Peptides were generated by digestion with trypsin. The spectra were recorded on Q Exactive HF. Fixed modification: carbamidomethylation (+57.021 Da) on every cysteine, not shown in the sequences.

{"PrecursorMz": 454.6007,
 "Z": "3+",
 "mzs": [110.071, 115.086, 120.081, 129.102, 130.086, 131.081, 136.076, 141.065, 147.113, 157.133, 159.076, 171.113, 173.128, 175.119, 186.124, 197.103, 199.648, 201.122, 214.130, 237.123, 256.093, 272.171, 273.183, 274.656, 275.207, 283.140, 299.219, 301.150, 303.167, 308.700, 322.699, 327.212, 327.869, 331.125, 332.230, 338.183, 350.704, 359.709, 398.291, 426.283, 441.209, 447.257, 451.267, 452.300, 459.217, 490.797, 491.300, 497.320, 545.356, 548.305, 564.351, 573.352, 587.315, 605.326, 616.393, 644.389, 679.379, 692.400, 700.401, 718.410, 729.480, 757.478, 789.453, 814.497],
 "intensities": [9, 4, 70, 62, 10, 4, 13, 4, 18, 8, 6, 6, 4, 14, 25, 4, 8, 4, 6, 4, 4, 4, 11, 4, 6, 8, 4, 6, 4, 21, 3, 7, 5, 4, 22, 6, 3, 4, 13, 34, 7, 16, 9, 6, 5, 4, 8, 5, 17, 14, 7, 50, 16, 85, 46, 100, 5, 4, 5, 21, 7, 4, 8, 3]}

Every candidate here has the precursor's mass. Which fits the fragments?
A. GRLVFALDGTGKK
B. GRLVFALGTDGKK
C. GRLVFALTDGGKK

B; GRLVFALGTDGKK.

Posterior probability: 0.99
Ion assignments:
* 120.081 = imm F
* 129.102 = y1-H2O
* 130.086 = y1-NH3
* 131.081 = internal GT-CO
* 141.065 = internal GT-H2O
* 147.113 = y1
* 159.076 = internal GT
* 171.113 = internal LG
* 186.124 = internal GK
* 197.103 = b2-NH3
* 214.130 = b2
* 274.656 = y5++
* 275.207 = y2
* 299.219 = a3
* 301.150 = internal DGK
* 303.167 = y6++
* 322.699 = b6++
* 327.212 = b3
* 331.125 = internal GTDG
* 332.230 = y3
* 350.704 = y7-H2O++
* 359.709 = y7++
* 398.291 = a4
* 426.283 = b4
* 447.257 = y4
* 545.356 = a5
* 548.305 = y5
* 573.352 = b5
* 587.315 = y6-H2O
* 605.326 = y6
* 616.393 = a6
* 644.389 = b6
* 700.401 = y7-H2O
* 718.410 = y7
* 729.480 = a7
* 757.478 = b7
* 789.453 = y8
* 814.497 = b8